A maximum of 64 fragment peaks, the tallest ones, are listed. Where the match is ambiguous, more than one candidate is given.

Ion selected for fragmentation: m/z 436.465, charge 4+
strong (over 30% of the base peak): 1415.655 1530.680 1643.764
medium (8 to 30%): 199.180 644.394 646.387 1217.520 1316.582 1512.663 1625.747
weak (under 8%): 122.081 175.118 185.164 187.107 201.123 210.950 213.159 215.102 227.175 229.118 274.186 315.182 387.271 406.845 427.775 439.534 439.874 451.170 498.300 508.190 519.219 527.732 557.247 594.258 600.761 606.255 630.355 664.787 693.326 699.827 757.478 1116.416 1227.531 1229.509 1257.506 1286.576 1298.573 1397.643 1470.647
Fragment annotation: no ion series assigned
Peptide candidates: not identified

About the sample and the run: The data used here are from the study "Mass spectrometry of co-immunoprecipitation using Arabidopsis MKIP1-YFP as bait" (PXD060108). Sampled organism(s): Arabidopsis thaliana. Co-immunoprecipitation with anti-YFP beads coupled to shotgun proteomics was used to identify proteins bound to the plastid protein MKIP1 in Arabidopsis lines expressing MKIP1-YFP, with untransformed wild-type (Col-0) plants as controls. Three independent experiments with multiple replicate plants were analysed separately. Proteolysis was carried out with trypsin. MS instrument: Q Exactive. Fragments with a clear isotope pattern were recalculated as singly charged ions.